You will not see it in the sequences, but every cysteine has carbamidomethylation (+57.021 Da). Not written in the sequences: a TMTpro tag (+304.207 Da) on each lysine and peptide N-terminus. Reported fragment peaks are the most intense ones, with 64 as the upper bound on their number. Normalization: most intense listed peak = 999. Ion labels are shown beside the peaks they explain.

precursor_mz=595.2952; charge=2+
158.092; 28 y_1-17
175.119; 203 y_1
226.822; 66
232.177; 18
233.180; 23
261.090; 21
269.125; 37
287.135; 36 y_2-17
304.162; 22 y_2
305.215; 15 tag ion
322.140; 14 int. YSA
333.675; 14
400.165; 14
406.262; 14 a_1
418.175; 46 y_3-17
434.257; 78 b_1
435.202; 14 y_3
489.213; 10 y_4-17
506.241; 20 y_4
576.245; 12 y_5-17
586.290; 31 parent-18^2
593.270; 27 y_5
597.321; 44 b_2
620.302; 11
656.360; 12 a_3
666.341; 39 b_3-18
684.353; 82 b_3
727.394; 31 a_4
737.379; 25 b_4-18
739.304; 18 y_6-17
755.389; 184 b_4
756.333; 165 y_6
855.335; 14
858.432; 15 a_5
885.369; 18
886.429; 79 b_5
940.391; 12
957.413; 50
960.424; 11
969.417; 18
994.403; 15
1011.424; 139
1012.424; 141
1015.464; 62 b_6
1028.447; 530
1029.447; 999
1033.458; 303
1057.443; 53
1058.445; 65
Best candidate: EYSAMER [almost certain]
Modifications: only the fixed ones
Molecular formula: C44[13C]7H81N11[15N]2O17S
Calculated mass: 1188.5770 Da
Bond coverage: 6 of 6
Order not fixed by the main ion series: none

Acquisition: The proteins underwent trypsin digestion. Acquisition instrument: Orbitrap Fusion Lumos.